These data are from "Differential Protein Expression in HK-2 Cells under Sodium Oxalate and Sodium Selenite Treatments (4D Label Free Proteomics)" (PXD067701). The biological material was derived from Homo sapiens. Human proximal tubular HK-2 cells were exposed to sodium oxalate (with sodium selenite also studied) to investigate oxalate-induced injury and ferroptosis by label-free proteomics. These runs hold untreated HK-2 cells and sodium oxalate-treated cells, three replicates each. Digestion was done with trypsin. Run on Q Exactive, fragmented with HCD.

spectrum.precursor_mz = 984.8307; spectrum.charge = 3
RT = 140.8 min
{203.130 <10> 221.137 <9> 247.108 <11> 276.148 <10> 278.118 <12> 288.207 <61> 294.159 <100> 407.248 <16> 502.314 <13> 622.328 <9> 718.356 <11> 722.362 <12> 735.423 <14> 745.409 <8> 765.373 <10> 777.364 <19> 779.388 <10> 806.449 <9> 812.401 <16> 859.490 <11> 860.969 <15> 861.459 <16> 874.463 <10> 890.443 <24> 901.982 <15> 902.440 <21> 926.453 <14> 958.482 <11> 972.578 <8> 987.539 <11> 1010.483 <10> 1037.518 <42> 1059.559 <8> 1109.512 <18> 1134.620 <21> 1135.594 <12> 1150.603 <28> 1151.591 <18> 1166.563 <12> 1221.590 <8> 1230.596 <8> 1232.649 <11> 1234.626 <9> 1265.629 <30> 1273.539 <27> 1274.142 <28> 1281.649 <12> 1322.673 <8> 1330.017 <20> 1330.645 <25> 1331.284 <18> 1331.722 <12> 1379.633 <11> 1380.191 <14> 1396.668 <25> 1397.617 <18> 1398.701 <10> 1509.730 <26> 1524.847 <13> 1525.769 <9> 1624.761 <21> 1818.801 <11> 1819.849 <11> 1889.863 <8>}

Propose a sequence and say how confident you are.
GHVISQIAQEAGHDLMDIFLC[Carbamidomethyl]DVDIR (prob. 99%)

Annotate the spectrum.
288.207  y2
777.364  y6
890.443  y7
1037.518  y8
1150.603  y9
1265.629  y10
1396.668  y11
1509.730  y12
1624.761  y13
1889.863  y16
1109.512  y19^2
294.159  b3
407.248  b4
622.328  b6
735.423  b7
806.449  b8
1134.620  b11
722.362  b14^2
958.482  b18^2
1379.633  y11-NH3
1221.590  y21-NH3^2
276.148  b3-H2O

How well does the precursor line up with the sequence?
That is an error of +14.7 ppm, since the calculated m/z is 984.8163.